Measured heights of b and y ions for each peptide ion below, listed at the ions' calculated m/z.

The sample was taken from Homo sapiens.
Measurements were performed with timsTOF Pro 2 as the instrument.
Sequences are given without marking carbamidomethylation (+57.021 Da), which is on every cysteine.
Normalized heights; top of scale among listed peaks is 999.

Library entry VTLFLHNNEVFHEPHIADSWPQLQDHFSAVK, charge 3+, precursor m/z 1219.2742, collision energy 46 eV
[404.250] 725 [y4]
[635.333] 880 [y11^2+]
[688.378] 614 [y6]
[711.419] 614 [b6]
[964.494] 696 [b16^2+]
[1057.526] 999 [b18^2+]
[1416.180] 999 [y24^2+]

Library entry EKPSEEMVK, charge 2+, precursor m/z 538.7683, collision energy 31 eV
[355.198] 840 [b3]
[571.272] 652 [b5]
[635.307] 803 [y5]
[722.339] 876 [y6]
[819.392] 999 [y7]

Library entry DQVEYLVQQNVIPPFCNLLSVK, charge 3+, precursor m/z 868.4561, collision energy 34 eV
[343.161] 786 [b3]
[472.204] 654 [b4]
[587.818] 859 [y10^2+]
[635.267] 874 [b5]
[644.360] 735 [y11^2+]
[748.351] 360 [b6]
[847.420] 999 [b7]
[878.974] 866 [y15^2+]
[975.478] 801 [b8]
[1077.576] 690 [y9]
[1174.629] 522 [y10]
[1217.580] 455 [b10]
[1244.667] 595 [y21^2+]
[1287.713] 668 [y11]
[1429.732] 463 [b12]

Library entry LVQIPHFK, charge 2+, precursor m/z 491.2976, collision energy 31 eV
[341.218] 517 [b3]
[431.240] 245 [y3]
[528.293] 999 [y4]
[641.377] 228 [y5]
[769.436] 245 [y6]
[868.504] 379 [y7]

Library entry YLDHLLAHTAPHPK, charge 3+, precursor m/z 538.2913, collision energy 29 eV
[244.166] 245 [y2]
[378.208] 280 [b6^2+]
[381.224] 188 [y3]
[394.214] 267 [y7^2+]
[429.733] 212 [y8^2+]
[478.277] 333 [y4]
[482.256] 243 [b8^2+]
[529.241] 247 [b4]
[532.780] 335 [b9^2+]
[542.817] 134 [y10^2+]
[549.314] 124 [y5]
[568.298] 198 [b10^2+]
[611.346] 232 [y11^2+]
[616.825] 263 [b11^2+]
[642.325] 188 [b5]
[650.362] 417 [y6]
[668.860] 999 [y12^2+]
[685.354] 108 [b12^2+]
[725.402] 168 [y13^2+]
[755.409] 146 [b6]
[787.421] 90 [y7]
[826.446] 260 [b7]
[858.458] 161 [y8]
[963.505] 124 [b8]
[971.542] 258 [y9]
[1135.589] 134 [b10]

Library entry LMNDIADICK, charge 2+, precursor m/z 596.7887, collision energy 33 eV
[359.175] 420 [b3]
[420.228] 565 [y3]
[474.202] 240 [b4]
[535.254] 461 [y4]
[587.286] 321 [b5]
[606.292] 999 [y5]
[719.376] 497 [y6]
[834.403] 457 [y7]
[948.445] 235 [y8]
[1079.486] 506 [y9]

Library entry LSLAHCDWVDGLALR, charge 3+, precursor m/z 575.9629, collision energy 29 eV
[359.240] 966 [y3]
[529.346] 712 [y5]
[644.373] 738 [y6]
[671.322] 744 [y11^2+]
[682.334] 575 [b6]
[743.441] 999 [y7]
[763.383] 725 [y13^2+]
[797.361] 327 [b7]
[806.899] 600 [y14^2+]
[929.520] 424 [y8]
[983.440] 816 [b8]
[1204.578] 59 [y10]

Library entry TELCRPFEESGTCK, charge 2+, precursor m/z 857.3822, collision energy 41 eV
[307.143] 819 [y2]
[344.182] 410 [b3]
[552.245] 632 [y5]
[681.287] 999 [y6]
[810.330] 589 [y7]
[904.435] 538 [b7]
[1054.451] 521 [y9]
[1162.520] 905 [b9]
[1249.552] 452 [b10]
[1370.583] 632 [y11]
[1407.621] 213 [b12]